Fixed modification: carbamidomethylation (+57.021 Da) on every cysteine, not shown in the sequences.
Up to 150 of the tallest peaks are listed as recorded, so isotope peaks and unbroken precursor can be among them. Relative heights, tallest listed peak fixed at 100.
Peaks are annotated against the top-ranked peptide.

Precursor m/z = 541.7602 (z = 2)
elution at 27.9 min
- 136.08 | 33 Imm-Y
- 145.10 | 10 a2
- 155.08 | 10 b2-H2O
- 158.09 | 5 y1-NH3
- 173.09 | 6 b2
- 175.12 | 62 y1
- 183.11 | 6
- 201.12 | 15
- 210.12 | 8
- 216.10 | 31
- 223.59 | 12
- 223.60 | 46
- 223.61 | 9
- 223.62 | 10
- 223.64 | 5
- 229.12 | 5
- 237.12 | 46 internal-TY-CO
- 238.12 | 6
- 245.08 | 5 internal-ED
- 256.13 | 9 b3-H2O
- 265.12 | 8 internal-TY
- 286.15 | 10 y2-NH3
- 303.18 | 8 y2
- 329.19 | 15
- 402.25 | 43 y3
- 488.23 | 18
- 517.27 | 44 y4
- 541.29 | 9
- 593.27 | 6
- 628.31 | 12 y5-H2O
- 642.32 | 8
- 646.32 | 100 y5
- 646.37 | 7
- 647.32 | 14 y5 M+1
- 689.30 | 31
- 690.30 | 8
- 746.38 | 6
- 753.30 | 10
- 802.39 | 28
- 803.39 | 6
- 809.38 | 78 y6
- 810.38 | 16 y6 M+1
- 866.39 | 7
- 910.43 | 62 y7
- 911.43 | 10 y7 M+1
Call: ATTYEDVQR
Reliability: confident
Molecular formula: C45H71N13O18
Calculated mass: 1081.5040 Da
Mass error: +1.7 ppm
Matched intensity: 66%
Bond coverage: 7 of 8
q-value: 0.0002
Source protein: Uncharacterized protein (KK1_044178, A0A151QX14)
Location: 195-203
Protein's organism: Cajanus cajan
Observed mass: 1081.506 Da
Order not fixed by the main ion series: A1-T2

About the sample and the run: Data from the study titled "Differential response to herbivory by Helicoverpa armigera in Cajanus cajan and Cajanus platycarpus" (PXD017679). The sample is from Cajanus cajan. The protease here was trypsin. Measured on Q Exactive HF.